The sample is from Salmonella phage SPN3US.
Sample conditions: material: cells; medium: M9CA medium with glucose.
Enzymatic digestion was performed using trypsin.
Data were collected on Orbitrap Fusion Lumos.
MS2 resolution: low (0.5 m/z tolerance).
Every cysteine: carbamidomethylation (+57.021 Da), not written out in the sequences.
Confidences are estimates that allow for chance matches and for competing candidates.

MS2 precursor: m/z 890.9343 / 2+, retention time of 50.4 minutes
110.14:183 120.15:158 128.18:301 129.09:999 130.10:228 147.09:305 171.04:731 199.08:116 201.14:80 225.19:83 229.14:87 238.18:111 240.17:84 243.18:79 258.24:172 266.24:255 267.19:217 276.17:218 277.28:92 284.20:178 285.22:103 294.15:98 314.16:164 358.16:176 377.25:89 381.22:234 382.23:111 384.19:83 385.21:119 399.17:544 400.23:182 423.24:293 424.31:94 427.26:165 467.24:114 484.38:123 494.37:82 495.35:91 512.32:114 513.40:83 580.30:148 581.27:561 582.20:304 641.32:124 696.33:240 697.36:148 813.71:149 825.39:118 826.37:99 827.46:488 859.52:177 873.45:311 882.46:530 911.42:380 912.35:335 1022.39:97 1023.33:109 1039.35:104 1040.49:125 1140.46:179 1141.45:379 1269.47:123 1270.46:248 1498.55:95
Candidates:
1. [+42.0106]-LKDLETQSQDGTFEK, probability 0.80
Observed mass: 1779.854 Da
What each peak is: 120.15 immonium F, 128.18 a1, 129.09 y1-H2O, 147.09 y1, 258.24 y2-H2O, 266.24 b2-H2O, 276.17 y2, 284.20 b2, 381.22 b3-H2O, 399.17 b3, 400.23 b3 13C, 423.24 y3, 424.31 y3 13C, 484.38 a4, 494.37 b4-H2O, 495.35 b4-NH3, 512.32 b4, 581.27 y5, 641.32 b5, 696.33 y6, 911.42 y8, 1039.35 y9, 1140.46 y10, 1269.47 y11